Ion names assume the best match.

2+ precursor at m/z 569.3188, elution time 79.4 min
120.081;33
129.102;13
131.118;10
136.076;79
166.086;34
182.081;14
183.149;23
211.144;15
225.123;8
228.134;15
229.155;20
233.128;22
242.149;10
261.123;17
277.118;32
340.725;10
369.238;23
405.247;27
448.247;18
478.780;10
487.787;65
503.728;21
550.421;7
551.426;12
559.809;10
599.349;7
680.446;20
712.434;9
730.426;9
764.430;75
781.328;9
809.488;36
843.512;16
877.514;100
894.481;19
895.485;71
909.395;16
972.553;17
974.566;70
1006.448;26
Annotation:
166.09 y1 +F
764.43 y6
877.51 y7 +I
974.57 y8 +P
487.79 y8^2
261.12 b2 +YP
730.43 b6
843.51 b7 +I
972.55 b8 +E
277.12 y2-18
478.78 y8-18^2
233.13 a2
183.15 int PI-28
211.14 int PI
680.45 int PITRVI
120.08 imm. F
136.08 imm. Y
Best match: YPITRVIEF (very strong, 99%)
Modifications: none
Formula: C55H84N12O14
Error: +0.0 ppm
Share of listed intensity explained: 61%
Backbone bonds with an ion: 6 of 8
Precursor neutral mass: 1136.623 Da

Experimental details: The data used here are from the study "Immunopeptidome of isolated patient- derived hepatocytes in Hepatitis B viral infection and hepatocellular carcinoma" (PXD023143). The specimen is from Homo sapiens. Sample details: extract: HLA-I bound peptides (immunoprecipitation). These peptides were analyzed without prior protease digestion. The instrument was Orbitrap Fusion Lumos, and the fragmentation method was HCD.